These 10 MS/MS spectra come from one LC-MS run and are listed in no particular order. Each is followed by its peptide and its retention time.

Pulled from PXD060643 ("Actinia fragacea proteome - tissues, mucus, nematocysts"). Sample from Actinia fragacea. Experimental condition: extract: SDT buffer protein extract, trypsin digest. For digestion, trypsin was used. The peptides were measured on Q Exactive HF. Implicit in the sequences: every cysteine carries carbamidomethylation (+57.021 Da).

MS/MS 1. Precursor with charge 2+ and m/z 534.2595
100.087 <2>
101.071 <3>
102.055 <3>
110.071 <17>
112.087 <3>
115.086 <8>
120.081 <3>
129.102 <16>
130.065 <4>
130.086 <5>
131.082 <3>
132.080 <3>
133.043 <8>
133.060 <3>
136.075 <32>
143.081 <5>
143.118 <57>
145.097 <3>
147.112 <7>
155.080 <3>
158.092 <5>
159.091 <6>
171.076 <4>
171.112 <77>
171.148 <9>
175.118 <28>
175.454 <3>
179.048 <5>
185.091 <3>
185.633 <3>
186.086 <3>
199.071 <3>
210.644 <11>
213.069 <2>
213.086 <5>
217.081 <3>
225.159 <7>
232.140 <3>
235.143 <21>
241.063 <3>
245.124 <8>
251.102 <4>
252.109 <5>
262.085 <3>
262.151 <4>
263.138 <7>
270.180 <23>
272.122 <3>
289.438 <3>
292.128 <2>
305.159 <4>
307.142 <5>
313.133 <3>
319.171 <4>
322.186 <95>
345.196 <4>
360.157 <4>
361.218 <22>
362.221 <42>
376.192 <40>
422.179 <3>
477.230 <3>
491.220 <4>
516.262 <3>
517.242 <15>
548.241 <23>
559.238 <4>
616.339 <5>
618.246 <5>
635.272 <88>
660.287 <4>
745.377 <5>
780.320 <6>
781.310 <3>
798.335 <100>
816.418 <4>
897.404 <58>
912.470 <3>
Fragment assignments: {"798.335": "y8", "635.272": "y7", "171.112": "b2", "897.404": "y9", "143.118": "a2", "376.192": "y4", "136.075": "imm Y", "175.118": "y1", "270.180": "b3", "548.241": "y6", "235.143": "int(VY-CO)", "263.138": "int(VY)", "780.320": "y8-H2O", "618.246": "y7-NH3", "158.092": "y1-NH3", "491.220": "y5", "251.102": "int(YS)", "112.087": "imm R-NH3", "781.310": "y8-NH3", "232.140": "y2"}
Rank 1: AVVYSGDSGGR [near certain]
Retention time: 14.6 min

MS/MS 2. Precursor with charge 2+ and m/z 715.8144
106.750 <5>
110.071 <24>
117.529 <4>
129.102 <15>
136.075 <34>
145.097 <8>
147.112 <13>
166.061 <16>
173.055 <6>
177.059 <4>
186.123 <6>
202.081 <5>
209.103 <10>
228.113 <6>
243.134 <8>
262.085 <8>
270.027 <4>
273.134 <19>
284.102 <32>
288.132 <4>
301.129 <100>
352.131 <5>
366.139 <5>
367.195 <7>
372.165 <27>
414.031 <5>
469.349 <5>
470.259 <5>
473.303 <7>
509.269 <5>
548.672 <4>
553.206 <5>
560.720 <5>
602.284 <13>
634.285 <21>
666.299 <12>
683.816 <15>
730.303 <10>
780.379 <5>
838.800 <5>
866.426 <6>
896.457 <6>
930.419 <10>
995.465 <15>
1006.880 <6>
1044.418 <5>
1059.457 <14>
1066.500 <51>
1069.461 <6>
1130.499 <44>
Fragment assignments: {"301.129": "b2", "1066.500": "y10-CH4SO", "1130.499": "y10", "136.075": "imm Y", "372.165": "b3", "110.071": "imm H", "634.285": "y11++", "273.134": "a2", "683.816": "parent-CH4SO++", "995.465": "y9-CH4SO", "129.102": "y1-H2O", "1059.457": "y9", "602.284": "y11-CH4SO++", "147.112": "y1", "730.303": "y6", "930.419": "y8", "209.103": "int(HA)", "367.195": "y3", "866.426": "y8-CH4SO"}
Rank 1: YHAESISM[+15.9949]EGYK [near certain]
Retention time: 18.6 min

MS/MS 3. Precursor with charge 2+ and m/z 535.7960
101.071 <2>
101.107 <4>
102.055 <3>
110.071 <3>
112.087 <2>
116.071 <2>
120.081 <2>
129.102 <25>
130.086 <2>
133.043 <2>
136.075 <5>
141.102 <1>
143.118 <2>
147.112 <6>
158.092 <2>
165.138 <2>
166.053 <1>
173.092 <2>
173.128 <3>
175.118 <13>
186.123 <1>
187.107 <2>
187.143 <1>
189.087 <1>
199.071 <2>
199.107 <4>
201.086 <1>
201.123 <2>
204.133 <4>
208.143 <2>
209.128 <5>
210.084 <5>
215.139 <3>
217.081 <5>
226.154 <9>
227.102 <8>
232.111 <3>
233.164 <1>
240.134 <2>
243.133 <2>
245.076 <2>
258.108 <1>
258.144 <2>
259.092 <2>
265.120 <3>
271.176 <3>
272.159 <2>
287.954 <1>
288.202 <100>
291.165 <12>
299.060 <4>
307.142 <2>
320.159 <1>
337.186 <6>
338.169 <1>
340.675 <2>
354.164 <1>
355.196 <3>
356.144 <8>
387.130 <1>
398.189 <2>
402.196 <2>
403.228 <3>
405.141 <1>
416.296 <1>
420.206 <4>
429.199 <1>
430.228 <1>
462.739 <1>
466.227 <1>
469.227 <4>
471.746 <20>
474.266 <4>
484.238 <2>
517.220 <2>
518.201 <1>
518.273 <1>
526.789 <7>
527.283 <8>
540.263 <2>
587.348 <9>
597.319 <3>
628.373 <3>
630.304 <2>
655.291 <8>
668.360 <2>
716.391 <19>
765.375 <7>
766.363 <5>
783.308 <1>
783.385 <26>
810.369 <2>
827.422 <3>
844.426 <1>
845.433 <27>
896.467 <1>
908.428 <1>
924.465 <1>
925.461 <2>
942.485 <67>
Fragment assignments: {"288.202": "y2", "942.485": "y8", "845.433": "y7", "783.385": "b7", "471.746": "y8++", "716.391": "y6", "175.118": "y1", "226.154": "b2", "587.348": "y5", "527.283": "parent-NH3++", "655.291": "int(PEELAD)", "227.102": "int(PE)", "356.144": "int(PEE)", "526.789": "parent-H2O++", "765.375": "b7-H2O", "337.186": "b3-H2O", "766.363": "b7-NH3", "209.128": "b2-NH3", "101.107": "a1", "199.107": "int(PE-CO)", "469.227": "int(PEEL)", "474.266": "y4", "271.176": "y2-NH3", "102.055": "imm E", "355.196": "b3", "403.228": "y3", "215.139": "int(EL-CO)", "597.319": "b5", "827.422": "y7-H2O", "243.133": "int(EL)", "158.092": "y1-NH3", "208.143": "b2-H2O", "484.238": "b4", "259.092": "int(EE)", "540.263": "int(PEELA)", "668.360": "b6", "925.461": "y8-NH3", "112.087": "imm R-NH3", "466.227": "b4-H2O", "462.739": "y8-H2O++", "429.199": "int(ELAD)", "896.467": "b8", "338.169": "b3-NH3"}
Rank 1: KPEELADLR [near certain]
Retention time: 21.0 min

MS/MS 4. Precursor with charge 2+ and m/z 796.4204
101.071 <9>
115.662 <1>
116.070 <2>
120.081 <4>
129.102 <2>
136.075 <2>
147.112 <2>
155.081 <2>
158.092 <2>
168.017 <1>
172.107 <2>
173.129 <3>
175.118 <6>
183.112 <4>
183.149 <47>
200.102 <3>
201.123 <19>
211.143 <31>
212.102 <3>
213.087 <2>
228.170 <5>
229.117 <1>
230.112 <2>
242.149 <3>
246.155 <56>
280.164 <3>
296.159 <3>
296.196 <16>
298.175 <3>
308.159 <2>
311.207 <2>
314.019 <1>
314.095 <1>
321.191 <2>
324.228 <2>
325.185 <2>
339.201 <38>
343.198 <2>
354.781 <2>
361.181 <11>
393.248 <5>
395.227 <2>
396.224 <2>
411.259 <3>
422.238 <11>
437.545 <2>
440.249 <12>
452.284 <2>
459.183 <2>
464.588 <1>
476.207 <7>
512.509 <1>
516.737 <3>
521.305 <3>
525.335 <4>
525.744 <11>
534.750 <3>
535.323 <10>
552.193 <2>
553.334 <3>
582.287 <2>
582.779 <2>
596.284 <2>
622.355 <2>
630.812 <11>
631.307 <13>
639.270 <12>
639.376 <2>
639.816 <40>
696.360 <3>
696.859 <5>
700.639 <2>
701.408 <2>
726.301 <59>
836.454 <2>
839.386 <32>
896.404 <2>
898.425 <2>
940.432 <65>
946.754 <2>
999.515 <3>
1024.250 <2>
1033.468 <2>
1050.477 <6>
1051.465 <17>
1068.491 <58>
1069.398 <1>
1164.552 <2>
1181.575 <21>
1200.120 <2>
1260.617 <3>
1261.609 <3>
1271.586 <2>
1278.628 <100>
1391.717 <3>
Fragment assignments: {"1278.628": "y11", "940.432": "y8", "726.301": "y6", "1068.491": "y9", "246.155": "y2", "183.149": "int(IP-CO)", "639.816": "y11++", "339.201": "int(PLQ)", "839.386": "y7", "211.143": "int(IP)", "1181.575": "y10", "201.123": "b2", "1051.465": "y9-NH3", "296.196": "b3-H2O", "631.307": "y11-NH3++", "440.249": "int(PLQT)", "639.270": "y5", "361.181": "y3", "525.744": "y9-H2O++", "630.812": "y11-H2O++", "101.071": "imm Q", "476.207": "y4", "175.118": "y1", "1050.477": "y9-H2O", "393.248": "b4-H2O", "696.859": "y12++ isotope", "183.112": "b2-H2O", "242.149": "int(LQ)", "553.334": "int(PLQTI)", "1261.609": "y11-NH3", "212.102": "int(QT-H2O)", "173.129": "a2", "1260.617": "y11-H2O", "534.750": "y9++", "280.164": "int(SIP-H2O)", "696.360": "y12++", "298.175": "int(SIP)", "1391.717": "y12", "411.259": "b4", "136.075": "imm Y", "324.228": "int(IPL)", "230.112": "int(QT)", "325.185": "int(LQT-H2O)", "582.287": "y10-H2O++", "343.198": "int(LQT)", "452.284": "int(IPLQ)", "158.092": "y1-NH3", "1164.552": "y10-NH3", "582.779": "y10-NH3++", "459.183": "y4-NH3"}
Rank 1: LSIPLQTISYDDAR [near certain]
Retention time: 58.8 min

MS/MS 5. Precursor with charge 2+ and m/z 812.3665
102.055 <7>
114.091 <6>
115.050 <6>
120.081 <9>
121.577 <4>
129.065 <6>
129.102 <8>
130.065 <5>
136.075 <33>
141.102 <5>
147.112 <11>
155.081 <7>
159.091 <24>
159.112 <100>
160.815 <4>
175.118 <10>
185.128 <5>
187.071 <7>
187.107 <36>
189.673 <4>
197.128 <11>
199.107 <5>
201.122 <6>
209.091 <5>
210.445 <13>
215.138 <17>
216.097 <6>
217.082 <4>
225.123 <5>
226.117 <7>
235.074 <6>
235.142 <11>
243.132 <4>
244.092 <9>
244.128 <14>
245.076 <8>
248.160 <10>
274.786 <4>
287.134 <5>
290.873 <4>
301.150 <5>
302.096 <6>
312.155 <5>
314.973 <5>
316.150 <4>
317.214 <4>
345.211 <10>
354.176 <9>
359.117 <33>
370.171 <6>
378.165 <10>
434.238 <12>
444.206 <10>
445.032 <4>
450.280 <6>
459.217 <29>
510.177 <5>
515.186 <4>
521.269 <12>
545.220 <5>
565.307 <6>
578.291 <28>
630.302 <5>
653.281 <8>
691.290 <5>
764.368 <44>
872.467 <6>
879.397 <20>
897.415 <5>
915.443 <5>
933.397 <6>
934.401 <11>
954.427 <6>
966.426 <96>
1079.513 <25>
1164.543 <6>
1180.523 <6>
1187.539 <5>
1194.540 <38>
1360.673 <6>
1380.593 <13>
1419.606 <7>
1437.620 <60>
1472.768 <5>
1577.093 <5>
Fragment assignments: {"159.112": "a2", "966.426": "y8", "1437.620": "y13", "764.368": "y6", "1194.540": "y10", "187.107": "b2", "359.117": "int(GGED)", "578.291": "y5", "1079.513": "y9", "159.091": "imm W", "879.397": "y7", "244.128": "b3", "1380.593": "y12", "434.238": "y3", "521.269": "y4", "147.112": "y1", "248.160": "y2", "244.092": "int(GGE)", "245.076": "int(ED)", "129.102": "y1-H2O", "187.071": "int(GE)", "226.117": "b3-H2O", "1419.606": "y13-H2O", "102.055": "imm E", "115.050": "int(GG)", "201.122": "int(IS)", "302.096": "int(GED)", "301.150": "b4", "545.220": "b6", "217.082": "int(ED-CO)", "316.150": "int(DIS)"}
Rank 1: SVGGEDISDWGSWTK [near certain]
Retention time: 58.1 min

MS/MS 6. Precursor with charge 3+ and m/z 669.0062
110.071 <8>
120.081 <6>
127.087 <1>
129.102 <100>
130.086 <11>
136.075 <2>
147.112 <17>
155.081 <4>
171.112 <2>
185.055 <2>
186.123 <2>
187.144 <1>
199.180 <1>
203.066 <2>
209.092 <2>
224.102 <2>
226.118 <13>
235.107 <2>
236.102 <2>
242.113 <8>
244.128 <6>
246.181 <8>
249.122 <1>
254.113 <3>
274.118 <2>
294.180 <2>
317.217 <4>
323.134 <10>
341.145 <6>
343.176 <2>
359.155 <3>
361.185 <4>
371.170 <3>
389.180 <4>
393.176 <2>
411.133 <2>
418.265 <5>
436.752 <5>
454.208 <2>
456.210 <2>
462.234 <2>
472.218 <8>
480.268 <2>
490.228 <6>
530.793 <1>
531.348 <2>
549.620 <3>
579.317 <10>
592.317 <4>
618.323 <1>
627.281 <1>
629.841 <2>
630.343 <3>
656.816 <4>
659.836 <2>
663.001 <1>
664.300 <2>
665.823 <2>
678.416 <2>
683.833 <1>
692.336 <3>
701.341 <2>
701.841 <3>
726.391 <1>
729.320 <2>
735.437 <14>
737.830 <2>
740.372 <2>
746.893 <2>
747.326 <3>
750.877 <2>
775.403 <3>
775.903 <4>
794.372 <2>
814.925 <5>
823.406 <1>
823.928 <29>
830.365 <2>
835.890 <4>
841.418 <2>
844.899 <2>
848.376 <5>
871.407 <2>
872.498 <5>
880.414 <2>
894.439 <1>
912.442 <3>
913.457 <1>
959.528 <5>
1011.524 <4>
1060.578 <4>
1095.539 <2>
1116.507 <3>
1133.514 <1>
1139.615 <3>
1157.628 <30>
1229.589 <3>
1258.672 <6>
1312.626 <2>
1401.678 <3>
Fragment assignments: {"129.102": "y1-H2O", "1157.628": "y11", "823.928": "y16++", "147.112": "y1", "735.437": "y7", "130.086": "y1-NH3", "579.317": "y11++", "110.071": "imm H", "242.113": "int(PGS)", "246.181": "y2", "490.228": "int(PGSFT)", "120.081": "imm F", "341.145": "b3-H2O", "244.128": "int(N[+0.9840]K)", "1258.672": "y12", "959.528": "y9", "436.752": "y8++", "848.376": "b8", "814.925": "y16-H2O++", "418.265": "y4", "872.498": "y8", "835.890": "b16-H2O++", "155.081": "int(PG)", "775.903": "y15++ isotope", "389.180": "int(PGSF)", "317.217": "y3", "1060.578": "y10", "592.317": "y17+++", "775.403": "y15++", "549.620": "y16+++", "630.343": "y12++ isotope", "747.326": "b7", "1139.615": "y11-H2O", "359.155": "b3", "830.365": "b8-H2O", "629.841": "y12++", "171.112": "int(AV)", "480.268": "y9++", "224.102": "int(PGS-H2O)", "678.416": "y6", "746.893": "y14++", "844.899": "b16++", "880.414": "b17++", "203.066": "a2", "794.372": "b15++", "664.300": "b13++", "871.407": "b17-H2O++", "729.320": "b7-H2O", "235.107": "int(SF)", "737.830": "b14++", "456.210": "b4", "393.176": "int(GSFT)", "531.348": "y5", "663.001": "parent-H2O+++", "127.087": "int(PG-CO)", "1133.514": "b11", "249.122": "int(FT)", "530.793": "y10++"}
Rank 1: DN[+0.9840]KPGSFTPTSHGFLTAVK [near certain]
Retention time: 41.8 min

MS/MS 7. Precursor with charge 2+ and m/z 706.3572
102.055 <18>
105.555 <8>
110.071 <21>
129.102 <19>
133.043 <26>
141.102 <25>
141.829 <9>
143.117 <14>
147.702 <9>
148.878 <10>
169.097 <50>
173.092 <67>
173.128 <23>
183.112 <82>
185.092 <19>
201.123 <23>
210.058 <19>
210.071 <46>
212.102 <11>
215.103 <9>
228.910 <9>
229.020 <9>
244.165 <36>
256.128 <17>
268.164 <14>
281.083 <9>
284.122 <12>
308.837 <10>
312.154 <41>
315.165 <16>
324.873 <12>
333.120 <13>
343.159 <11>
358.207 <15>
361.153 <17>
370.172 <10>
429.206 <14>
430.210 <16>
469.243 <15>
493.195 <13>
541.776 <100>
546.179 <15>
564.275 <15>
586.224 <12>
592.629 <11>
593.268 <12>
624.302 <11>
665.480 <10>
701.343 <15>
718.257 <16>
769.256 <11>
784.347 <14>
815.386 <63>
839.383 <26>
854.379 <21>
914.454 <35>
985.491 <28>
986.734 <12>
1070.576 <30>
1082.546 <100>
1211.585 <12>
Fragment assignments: {"541.776": "y10++", "1082.546": "y10", "183.112": "b2-H2O", "815.386": "y7", "169.097": "int(PA)", "312.154": "b3-H2O", "244.165": "y2", "914.454": "y8", "985.491": "y9", "141.102": "int(PA-CO)", "173.128": "a2", "201.123": "b2", "129.102": "y1-H2O", "102.055": "imm E", "701.343": "y6", "268.164": "int(PAV)", "1211.585": "y11"}
Rank 1: VTEPAVNAEQEPK [near certain]
Retention time: 21.9 min

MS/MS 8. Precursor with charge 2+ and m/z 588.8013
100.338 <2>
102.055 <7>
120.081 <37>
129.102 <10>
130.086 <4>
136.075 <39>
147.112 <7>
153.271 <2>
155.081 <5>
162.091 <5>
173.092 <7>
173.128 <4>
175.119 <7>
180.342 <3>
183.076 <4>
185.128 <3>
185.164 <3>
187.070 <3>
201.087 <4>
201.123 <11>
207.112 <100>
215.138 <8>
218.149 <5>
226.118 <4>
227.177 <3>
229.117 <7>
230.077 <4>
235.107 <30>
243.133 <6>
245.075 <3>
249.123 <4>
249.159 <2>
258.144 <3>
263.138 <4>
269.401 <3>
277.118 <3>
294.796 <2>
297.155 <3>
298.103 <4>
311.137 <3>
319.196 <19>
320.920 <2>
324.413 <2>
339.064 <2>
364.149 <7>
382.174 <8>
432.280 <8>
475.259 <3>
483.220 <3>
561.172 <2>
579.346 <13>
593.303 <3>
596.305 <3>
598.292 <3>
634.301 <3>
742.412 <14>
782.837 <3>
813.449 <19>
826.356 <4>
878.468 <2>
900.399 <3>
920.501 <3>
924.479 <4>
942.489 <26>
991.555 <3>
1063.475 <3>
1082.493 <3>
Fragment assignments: {"207.112": "a2", "136.075": "imm Y", "120.081": "imm F", "235.107": "b2", "942.489": "y8", "813.449": "y7", "319.196": "y3", "742.412": "y6", "579.346": "y5", "201.123": "y2-NH3", "129.102": "y1-H2O", "432.280": "y4", "215.138": "int(LT)", "382.174": "int(AYF)", "364.149": "b3", "102.055": "imm E", "147.112": "y1", "173.092": "int(TA)", "155.081": "int(TA-H2O)", "218.149": "y2", "924.479": "y8-H2O", "183.076": "int(EA-H2O)", "130.086": "y1-NH3", "201.087": "int(EA)", "249.123": "int(FE-CO)", "311.137": "int(YF)", "277.118": "int(FE)"}
Rank 1: SFEAYFLTAK [near certain]
Retention time: 57.3 min

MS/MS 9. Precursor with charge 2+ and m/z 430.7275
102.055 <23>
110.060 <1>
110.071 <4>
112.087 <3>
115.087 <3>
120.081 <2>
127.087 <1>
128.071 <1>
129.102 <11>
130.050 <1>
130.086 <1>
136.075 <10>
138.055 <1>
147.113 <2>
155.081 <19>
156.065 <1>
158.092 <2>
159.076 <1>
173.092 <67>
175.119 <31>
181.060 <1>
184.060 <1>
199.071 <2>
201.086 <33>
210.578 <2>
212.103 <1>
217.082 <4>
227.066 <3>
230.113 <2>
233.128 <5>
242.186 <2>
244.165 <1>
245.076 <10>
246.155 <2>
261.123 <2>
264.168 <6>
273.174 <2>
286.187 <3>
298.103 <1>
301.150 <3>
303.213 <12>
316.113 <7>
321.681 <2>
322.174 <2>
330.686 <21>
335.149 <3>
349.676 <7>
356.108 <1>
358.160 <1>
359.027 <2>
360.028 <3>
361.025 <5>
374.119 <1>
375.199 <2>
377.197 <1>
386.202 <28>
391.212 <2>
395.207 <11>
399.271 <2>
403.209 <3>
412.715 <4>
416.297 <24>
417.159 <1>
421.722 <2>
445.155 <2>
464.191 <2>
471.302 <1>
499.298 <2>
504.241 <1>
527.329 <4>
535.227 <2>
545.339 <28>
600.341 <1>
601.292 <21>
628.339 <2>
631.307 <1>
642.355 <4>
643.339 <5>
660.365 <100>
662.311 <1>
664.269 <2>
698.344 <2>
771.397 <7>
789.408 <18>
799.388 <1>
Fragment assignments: {"660.365": "y5", "173.092": "a2", "201.086": "b2", "175.119": "y1", "545.339": "y4", "386.202": "y6-H2O++", "416.297": "y3", "102.055": "imm E", "330.686": "y5++", "789.408": "y6", "303.213": "y2", "395.207": "y6++", "245.076": "int(ED)", "316.113": "b3", "771.397": "y6-H2O", "264.168": "y4-H2O++", "643.339": "y5-NH3", "527.329": "y4-H2O", "217.082": "int(ED-CO)", "642.355": "y5-H2O", "112.087": "imm R-NH3", "286.187": "y2-NH3", "227.066": "int(ED-H2O)", "273.174": "y4++", "242.186": "int(LK)", "445.155": "b4", "158.092": "y1-NH3", "322.174": "y5-NH3++", "399.271": "y3-NH3", "421.722": "parent-H2O++", "321.681": "y5-H2O++", "417.159": "a4", "356.108": "int(EDE-H2O)", "298.103": "b3-H2O", "358.160": "int(DEL)", "374.119": "int(EDE)"}
Rank 1: AEDELKR [near certain]
Retention time: 12.4 min

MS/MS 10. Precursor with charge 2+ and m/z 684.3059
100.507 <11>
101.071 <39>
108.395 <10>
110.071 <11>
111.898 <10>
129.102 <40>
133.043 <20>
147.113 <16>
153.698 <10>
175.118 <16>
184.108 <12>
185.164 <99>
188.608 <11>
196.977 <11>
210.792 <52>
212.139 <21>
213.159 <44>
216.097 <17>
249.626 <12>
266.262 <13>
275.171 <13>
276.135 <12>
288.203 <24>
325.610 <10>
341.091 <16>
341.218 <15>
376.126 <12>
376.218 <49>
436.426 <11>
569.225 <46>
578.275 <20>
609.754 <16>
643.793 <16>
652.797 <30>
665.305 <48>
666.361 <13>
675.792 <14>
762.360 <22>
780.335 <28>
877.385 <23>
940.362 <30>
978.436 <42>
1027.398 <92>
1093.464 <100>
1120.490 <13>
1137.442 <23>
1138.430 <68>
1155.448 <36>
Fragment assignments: {"185.164": "a2", "1027.398": "y10", "1138.430": "y11-NH3", "376.218": "y4", "665.305": "y7", "569.225": "y11-H2O++", "213.159": "b2", "129.102": "y1-H2O", "101.071": "imm Q", "1155.448": "y11", "940.362": "y9", "780.335": "y8", "1137.442": "y11-H2O", "133.043": "imm C(cam)", "578.275": "y6", "216.097": "int(QS)", "147.113": "y1", "341.218": "b3", "675.792": "parent-NH3++", "275.171": "y3", "376.126": "int(QSC)"}
Rank 1: VIQSCDSSDTGAK [near certain]
Retention time: 9.8 min